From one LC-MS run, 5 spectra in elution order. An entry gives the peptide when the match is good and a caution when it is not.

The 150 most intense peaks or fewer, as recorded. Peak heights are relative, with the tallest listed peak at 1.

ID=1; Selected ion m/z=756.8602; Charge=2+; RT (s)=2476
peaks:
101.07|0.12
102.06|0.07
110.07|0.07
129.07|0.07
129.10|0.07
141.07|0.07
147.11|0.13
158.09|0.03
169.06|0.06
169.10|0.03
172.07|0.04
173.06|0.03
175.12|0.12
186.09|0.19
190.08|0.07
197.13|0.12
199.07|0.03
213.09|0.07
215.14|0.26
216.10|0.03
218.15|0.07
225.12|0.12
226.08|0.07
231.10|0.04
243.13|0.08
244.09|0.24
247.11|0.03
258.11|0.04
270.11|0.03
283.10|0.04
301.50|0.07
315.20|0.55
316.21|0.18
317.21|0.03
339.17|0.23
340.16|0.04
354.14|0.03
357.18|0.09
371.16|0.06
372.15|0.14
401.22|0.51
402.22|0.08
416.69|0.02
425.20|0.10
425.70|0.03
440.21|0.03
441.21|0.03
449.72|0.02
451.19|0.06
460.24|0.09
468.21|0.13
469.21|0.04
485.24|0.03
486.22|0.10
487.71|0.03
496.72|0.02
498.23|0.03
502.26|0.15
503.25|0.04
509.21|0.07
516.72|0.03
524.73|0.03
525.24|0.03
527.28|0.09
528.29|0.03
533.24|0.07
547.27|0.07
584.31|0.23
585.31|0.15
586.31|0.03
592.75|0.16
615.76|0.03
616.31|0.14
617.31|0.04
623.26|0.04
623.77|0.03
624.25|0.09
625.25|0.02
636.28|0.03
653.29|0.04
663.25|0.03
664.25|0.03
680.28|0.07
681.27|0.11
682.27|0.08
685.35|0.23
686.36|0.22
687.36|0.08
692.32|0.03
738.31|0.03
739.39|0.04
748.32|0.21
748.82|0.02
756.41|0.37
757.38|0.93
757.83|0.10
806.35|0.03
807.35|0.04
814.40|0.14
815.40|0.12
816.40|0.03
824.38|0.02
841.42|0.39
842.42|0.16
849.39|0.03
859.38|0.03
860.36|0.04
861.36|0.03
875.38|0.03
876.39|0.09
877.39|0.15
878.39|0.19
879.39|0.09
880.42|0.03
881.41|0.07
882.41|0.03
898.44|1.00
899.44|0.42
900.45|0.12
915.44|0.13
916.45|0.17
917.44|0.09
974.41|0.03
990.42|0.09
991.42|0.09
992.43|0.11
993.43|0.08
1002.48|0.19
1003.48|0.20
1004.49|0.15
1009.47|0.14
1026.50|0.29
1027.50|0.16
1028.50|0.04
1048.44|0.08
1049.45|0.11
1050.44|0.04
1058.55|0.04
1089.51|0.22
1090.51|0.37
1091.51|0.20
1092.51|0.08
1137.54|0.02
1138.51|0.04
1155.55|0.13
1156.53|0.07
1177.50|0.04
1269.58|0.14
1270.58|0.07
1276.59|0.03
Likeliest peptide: ELNEQGPQNTPER picked at isotope +1
Probability: 0.99
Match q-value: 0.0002
Explained peaks: y1 = 175.12; y3 = 401.22; y4 = 502.26; y5 = 616.31; y7 = 841.42; y8 = 898.44; y8^2+ = 449.72; y9 = 1026.50; y10 = 1155.55; y11 = 1269.58; b2 = 243.13; b3 = 357.18; b4 = 486.22; y1-17 = 158.09; y4-17 = 485.24; y8-17 = 881.41; y8-17^2+ = 441.21; y9-17 = 1009.47; y10-18 = 1137.54; y10-17 = 1138.51; b2-18 = 225.12; b3-18 = 339.17; b4-18 = 468.21; b6-18 = 653.29; b8-18 = 878.39; a1 = 102.06; a2 = 215.14; internal PQN = 340.16; internal NEQ-18 = 354.14; internal NEQ = 372.15; immonium Q = 101.07; y3 isotope = 402.22; b4-18 isotope = 469.21; y7 isotope = 842.42; y8-17 isotope = 882.41; y8 isotope = 899.44; y8 2nd isotope = 900.45; y9 isotope = 1027.50; y9 2nd isotope = 1028.50; y11 isotope = 1270.58

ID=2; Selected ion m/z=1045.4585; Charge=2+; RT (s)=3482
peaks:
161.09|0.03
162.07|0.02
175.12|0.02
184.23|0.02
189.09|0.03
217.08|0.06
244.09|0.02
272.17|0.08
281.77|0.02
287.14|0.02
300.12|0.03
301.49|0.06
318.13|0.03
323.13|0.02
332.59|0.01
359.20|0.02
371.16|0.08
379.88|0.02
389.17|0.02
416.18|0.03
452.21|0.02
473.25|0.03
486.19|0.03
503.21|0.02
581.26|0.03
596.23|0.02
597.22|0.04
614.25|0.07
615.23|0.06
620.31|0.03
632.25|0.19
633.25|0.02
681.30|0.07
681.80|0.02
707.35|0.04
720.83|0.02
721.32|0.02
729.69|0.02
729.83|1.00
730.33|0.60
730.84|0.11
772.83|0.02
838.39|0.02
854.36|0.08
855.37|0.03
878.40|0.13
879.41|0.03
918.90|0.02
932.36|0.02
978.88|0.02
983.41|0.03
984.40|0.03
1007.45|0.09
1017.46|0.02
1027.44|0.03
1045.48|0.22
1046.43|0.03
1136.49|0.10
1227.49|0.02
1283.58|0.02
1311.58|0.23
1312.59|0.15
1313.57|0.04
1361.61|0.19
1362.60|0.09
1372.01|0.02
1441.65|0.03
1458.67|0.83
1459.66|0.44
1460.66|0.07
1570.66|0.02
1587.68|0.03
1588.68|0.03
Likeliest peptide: SETANEPPQEEGNSFNSPR
Probability: 0.99
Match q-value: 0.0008
Specificity: one end was not made by the enzyme
Explained peaks: y1 = 175.12; y2 = 272.17; y3 = 359.20; y4 = 473.25; y5 = 620.31; y6 = 707.35; y9 = 1007.45; y10 = 1136.49; y12 = 1361.61; y12^2+ = 681.30; y13 = 1458.67; y13^2+ = 729.83; b2 = 217.08; b3 = 318.13; b4 = 389.17; b5 = 503.21; b6 = 632.25; y13-17 = 1441.65; y13-18^2+ = 720.83; y13-17^2+ = 721.32; y14-17 = 1570.66; b3-18 = 300.12; b4-18 = 371.16; b5-17 = 486.19; b6-18 = 614.25; b6-17 = 615.23; a2 = 189.09; internal NE = 244.09; internal TAN = 287.14; internal ETAN = 416.18; internal EPPQ = 452.21; internal PPQEE = 581.26; b6 isotope = 633.25; y12^2+ isotope = 681.80; y13^2+ isotope = 730.33; y13^2+ 2nd isotope = 730.84; y13 isotope = 1459.66; y13 2nd isotope = 1460.66

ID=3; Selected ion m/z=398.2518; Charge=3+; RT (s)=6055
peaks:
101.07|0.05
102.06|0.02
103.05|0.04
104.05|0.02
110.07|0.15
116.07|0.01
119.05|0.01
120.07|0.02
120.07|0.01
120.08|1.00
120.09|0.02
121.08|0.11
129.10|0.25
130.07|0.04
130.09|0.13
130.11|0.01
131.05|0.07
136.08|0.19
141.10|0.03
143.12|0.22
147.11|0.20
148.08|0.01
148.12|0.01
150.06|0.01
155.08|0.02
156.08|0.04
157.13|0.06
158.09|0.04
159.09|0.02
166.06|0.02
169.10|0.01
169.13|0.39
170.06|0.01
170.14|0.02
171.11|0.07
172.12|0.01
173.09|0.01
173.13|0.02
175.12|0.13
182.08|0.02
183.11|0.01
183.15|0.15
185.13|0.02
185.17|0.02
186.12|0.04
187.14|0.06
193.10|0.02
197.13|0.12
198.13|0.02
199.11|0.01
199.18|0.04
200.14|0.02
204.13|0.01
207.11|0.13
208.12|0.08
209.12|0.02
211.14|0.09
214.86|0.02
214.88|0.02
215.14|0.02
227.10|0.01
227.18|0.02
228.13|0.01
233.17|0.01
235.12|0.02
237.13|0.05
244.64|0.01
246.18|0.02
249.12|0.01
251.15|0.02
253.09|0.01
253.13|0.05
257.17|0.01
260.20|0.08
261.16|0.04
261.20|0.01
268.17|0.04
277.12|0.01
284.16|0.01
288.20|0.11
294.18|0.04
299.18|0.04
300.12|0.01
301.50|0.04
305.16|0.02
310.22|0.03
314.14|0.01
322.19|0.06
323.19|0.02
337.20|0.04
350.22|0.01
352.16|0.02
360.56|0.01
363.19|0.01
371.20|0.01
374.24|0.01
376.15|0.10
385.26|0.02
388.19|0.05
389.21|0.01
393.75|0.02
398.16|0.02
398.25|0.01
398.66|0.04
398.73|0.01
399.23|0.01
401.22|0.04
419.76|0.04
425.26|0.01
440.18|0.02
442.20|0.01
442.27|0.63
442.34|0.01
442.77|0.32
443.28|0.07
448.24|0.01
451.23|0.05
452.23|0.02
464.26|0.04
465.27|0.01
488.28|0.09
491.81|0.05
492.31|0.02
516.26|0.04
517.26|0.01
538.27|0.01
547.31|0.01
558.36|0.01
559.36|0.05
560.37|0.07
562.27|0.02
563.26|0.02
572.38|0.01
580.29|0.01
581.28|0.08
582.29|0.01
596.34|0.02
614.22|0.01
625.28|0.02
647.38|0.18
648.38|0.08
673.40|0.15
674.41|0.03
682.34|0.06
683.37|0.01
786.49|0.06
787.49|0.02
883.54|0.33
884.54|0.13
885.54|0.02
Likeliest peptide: IPVPIK(cam)AELR
Probability: 0.75
Explained peaks: y1 = 175.12; y2 = 288.20; y5 = 673.40; y5^2+ = 337.20; y6 = 786.49; y6^2+ = 393.75; y7 = 883.54; y7^2+ = 442.27; y8^2+ = 491.81; y9^3+ = 360.56; b2 = 211.14; b3 = 310.22; y1-17 = 158.09; a2 = 183.15; internal PVP = 294.18; internal PIK(cam)AE = 596.34; immonium E = 102.06; y7^2+ isotope = 442.77; y7^2+ 2nd isotope = 443.28; y8^2+ isotope = 492.31; y5 isotope = 674.41; y6 isotope = 787.49; y7 isotope = 884.54; y7 2nd isotope = 885.54

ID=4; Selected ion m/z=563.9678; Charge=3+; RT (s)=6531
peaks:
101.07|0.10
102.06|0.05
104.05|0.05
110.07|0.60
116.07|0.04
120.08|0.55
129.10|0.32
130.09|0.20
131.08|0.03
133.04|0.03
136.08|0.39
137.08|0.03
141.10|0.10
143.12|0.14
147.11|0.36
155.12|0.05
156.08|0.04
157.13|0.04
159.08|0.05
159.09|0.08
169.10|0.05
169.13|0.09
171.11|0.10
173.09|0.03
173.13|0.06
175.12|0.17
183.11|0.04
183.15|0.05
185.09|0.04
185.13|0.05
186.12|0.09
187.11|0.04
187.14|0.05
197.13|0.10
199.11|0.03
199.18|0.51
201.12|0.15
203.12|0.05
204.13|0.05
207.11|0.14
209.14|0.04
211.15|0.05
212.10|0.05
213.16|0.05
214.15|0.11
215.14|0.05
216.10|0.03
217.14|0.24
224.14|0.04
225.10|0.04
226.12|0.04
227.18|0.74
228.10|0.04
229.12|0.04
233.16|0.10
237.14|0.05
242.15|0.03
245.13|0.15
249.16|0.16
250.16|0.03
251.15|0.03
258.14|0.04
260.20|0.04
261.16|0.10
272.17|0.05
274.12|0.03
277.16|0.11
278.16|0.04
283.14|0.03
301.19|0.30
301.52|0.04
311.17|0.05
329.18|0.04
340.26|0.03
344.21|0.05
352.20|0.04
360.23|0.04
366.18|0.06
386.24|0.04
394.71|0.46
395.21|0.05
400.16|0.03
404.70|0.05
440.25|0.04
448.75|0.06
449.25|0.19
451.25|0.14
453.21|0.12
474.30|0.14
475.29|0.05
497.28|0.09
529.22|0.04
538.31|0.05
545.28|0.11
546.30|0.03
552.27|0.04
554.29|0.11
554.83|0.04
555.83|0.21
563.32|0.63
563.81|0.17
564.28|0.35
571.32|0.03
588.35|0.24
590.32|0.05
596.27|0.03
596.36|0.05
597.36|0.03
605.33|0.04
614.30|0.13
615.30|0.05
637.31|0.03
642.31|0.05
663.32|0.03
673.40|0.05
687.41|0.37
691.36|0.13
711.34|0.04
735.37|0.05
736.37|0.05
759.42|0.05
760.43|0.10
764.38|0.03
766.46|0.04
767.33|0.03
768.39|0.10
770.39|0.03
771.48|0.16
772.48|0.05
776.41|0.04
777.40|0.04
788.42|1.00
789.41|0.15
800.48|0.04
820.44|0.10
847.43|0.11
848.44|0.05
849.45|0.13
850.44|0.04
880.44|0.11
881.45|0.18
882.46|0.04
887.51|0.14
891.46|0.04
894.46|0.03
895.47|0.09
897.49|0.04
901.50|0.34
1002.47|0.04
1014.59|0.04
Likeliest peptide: TLHFDPPN(deam)AVVHVGGK picked at isotope +1
Probability: 0.45
Also possible: TLHFDPPNAVVHVGGK picked at isotope +2 (confidence 0.45)
Deamidation and a 13C precursor both add about 1 Da.
Explained peaks for the first candidate: y1 = 147.11; y2 = 204.13; y3 = 261.16; y3^2+ = 131.08; y4 = 360.23; y5 = 497.28; y6 = 596.36; y8 = 766.46; y11^2+ = 538.31; b2 = 215.14; b3 = 352.20; b5 = 614.30; b6 = 711.34; b7^2+ = 404.70; y1-18 = 129.10; y1-17 = 130.09; y2-18 = 186.12; y2-17 = 187.11; b2-18 = 197.13; b8-18^2+ = 453.21; a2 = 187.14; immonium H = 110.07; immonium F = 120.08; b5 isotope = 615.30

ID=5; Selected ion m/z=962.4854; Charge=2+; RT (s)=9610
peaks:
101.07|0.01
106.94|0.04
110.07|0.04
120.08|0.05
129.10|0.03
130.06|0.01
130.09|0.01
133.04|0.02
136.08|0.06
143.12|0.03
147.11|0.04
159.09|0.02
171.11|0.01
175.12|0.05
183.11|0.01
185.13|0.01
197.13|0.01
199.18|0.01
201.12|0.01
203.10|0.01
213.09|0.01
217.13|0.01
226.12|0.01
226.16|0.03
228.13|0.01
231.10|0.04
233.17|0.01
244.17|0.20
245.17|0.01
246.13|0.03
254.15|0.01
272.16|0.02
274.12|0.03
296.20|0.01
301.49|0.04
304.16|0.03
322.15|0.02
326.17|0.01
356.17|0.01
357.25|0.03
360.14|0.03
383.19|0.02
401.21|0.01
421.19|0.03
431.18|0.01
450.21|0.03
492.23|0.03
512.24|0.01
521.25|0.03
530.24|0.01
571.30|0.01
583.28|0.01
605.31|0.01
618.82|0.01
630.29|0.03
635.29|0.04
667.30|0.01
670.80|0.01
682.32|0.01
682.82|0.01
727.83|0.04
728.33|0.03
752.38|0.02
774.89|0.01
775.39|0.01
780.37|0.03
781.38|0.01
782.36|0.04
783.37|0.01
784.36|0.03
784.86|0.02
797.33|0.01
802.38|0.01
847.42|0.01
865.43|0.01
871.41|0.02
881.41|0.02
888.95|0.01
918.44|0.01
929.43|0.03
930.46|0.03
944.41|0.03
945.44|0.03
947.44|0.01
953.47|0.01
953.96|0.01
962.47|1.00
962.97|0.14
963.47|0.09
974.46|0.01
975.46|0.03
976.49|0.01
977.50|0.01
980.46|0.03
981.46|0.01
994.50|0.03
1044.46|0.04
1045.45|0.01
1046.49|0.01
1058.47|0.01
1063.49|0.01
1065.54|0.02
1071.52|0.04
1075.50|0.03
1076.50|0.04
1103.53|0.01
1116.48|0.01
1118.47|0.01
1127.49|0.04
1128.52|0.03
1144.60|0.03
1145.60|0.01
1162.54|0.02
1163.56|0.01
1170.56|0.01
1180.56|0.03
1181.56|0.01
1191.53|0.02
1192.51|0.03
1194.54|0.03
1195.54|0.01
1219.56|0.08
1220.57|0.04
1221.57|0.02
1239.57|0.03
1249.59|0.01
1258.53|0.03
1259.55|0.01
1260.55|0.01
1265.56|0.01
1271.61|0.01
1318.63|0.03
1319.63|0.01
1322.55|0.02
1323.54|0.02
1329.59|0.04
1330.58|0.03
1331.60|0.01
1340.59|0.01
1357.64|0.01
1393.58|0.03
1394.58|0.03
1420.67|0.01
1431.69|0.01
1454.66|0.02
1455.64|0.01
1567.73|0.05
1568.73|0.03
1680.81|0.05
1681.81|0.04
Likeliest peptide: FLD(-h2o)GDHLTLADC(cam)NLLPK
Probability: 0.45
Also possible: FLDGD(-h2o)HLTLADC(cam)NLLPK (confidence 0.45)
The doubt is over which residue is modified.
Explained peaks for the first candidate: y1 = 147.11; y2 = 244.17; y3 = 357.25; y8 = 930.46; y10 = 1144.60; y16^2+ = 888.95; b6 = 667.30; b7 = 780.37; b8 = 881.41; b9 = 994.50; b10 = 1065.54; b11 = 1180.56; b12 = 1340.59; b12^2+ = 670.80; b13 = 1454.66; b13^2+ = 727.83; b14 = 1567.73; b14^2+ = 784.36; b15 = 1680.81; y1-18 = 129.10; y1-17 = 130.09; y2-18 = 226.16; y14-18^2+ = 774.89; y14-17^2+ = 775.39; b9-18 = 976.49; b11-18 = 1162.54; a2 = 233.17; a7 = 752.38; precursor-18^2+ = 953.47; immonium H = 110.07; immonium F = 120.08; immonium C(cam) = 133.04; y2 isotope = 245.17; b13^2+ isotope = 728.33; b7 isotope = 781.38; b14^2+ isotope = 784.86; precursor-18^2+ isotope = 953.96; y10 isotope = 1145.60; b11 isotope = 1181.56; b14 isotope = 1568.73; b15 isotope = 1681.81

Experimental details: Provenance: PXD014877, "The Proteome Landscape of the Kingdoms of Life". enzyme=trypsin. Precursors were fragmented using HCD; instrument: Q Exactive.